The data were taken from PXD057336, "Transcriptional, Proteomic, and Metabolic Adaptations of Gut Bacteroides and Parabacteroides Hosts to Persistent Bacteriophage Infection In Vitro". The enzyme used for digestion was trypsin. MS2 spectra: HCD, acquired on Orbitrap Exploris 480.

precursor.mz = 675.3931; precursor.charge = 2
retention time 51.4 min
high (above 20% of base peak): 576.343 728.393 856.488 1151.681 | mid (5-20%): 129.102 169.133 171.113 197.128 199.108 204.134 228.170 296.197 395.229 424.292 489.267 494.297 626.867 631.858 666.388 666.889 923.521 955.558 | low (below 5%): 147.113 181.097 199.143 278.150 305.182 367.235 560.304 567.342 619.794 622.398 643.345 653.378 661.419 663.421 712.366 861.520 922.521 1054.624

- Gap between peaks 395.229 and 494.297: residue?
  The gap amounts to 99.068; the matching residue is valine (V) at residue mass 99.068.

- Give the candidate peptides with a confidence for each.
  PTPVVKPAAPSTGK
Match confidence: confident

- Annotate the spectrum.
  129.102 y1-18, 147.113 y1, 169.133 internal-PV-28, 171.113 a2, 181.097 b2-18, 197.128 internal-PV, 199.108 b2, 199.143 internal-VV, 204.134 y2, 228.170 internal-VK, 278.150 b3-18, 296.197 internal-PVV, 305.182 y3, 367.235 a4, 395.229 b4, 424.292 internal-PVVK, 489.267 y5, 494.297 b5, 560.304 y6, 567.342 y12-18^2, 576.343 y12^2, 622.398 b6, 626.867 y13^2, 666.388 p-18^2, 666.889 p-18^2 M+1, 728.393 y8, 856.488 y9, 861.520 b9, 955.558 y10, 1054.624 y11, 1151.681 y12

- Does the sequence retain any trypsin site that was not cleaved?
  Missed sites: 0.

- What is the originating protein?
  Biotin-requiring enzyme (HMPREF2531_04045, A0A139KY51, Bacteroides intestinalis), residues 59 to 72; the same sequence is also encoded elsewhere (other genes: 2).

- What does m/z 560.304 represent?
  Identity of m/z 560.304: y6 - the last 6 residues (APSTGK), charge 1+.